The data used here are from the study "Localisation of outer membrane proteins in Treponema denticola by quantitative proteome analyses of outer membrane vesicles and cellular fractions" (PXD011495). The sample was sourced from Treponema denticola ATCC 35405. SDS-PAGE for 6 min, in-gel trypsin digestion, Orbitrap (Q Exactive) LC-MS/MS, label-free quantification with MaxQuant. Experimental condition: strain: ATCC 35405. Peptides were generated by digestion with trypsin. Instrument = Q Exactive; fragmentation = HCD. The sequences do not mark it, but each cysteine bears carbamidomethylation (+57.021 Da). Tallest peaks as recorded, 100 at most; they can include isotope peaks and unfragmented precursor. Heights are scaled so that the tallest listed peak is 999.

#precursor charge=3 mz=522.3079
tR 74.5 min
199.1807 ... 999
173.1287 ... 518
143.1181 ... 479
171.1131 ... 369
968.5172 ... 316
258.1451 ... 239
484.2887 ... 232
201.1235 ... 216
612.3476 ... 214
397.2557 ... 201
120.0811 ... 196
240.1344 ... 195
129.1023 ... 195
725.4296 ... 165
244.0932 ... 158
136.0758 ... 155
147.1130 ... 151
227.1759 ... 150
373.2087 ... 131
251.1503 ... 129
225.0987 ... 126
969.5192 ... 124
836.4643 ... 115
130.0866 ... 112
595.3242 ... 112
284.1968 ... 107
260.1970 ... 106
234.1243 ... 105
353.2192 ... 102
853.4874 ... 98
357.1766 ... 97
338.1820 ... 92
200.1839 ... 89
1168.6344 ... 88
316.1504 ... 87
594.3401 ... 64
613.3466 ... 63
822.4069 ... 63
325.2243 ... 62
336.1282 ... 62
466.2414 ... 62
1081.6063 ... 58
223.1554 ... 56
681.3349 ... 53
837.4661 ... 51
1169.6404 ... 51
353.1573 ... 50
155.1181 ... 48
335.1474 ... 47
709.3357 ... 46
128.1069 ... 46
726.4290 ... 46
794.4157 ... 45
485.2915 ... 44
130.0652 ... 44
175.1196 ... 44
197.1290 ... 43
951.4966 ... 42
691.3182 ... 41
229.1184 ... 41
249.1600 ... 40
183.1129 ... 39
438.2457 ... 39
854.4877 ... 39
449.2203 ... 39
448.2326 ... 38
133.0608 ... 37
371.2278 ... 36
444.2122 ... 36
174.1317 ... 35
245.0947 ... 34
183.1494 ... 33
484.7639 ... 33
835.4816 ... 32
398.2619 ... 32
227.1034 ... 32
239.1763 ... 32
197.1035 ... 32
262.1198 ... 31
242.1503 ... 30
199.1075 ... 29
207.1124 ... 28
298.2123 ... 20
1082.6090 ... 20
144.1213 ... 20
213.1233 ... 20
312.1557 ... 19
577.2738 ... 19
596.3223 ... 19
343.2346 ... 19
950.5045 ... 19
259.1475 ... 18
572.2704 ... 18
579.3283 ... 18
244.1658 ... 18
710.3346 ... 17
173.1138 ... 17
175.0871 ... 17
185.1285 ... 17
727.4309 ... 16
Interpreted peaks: 129.1023 [y1-H2O], 130.0866 [y1-NH3], 147.1130 [y1], 199.1807 [a2], 200.1839 [a2 13C], 227.1759 [b2], 240.1344 [int(GLS-H2O)], 258.1451 [int(GLS)], 259.1475 [int(GLS) 13C], 260.1970 [y2], 284.1968 [b3], 316.1504 [int(SID)], 335.1474 [int(QSH-H2O)], 338.1820 [int(SHL)], 353.1573 [int(QSH)], 357.1766 [int(IDQ)], 371.2278 [int(IGLS)], 397.2557 [y3], 398.2619 [y3 13C], 444.2122 [int(SIDQ)], 466.2414 [int(IQSH)], 484.2887 [y4], 484.7639 [y8(2+)], 485.2915 [y4 13C], 594.3401 [y5-H2O], 595.3242 [y5-NH3], 596.3223 [y5-NH3 13C], 612.3476 [y5], 613.3466 [y5 13C], 725.4296 [y6], 726.4290 [y6 13C], 727.4309 [y6 13C2], 835.4816 [y7-H2O], 836.4643 [y7-NH3], 837.4661 [y7-NH3 13C], 853.4874 [y7], 854.4877 [y7 13C], 950.5045 [y8-H2O], 951.4966 [y8-NH3], 968.5172 [y8], 969.5192 [y8 13C], 1168.6344 [y10], 1169.6404 [y10 13C]
Best candidate: LIGLSIDQIQSHLK (very high)
PTMs: none
Molecular formula: C70H121N19O21
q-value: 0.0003
From protein: Peroxiredoxin (TDE_0011, Q73RS4)
Species: Treponema denticola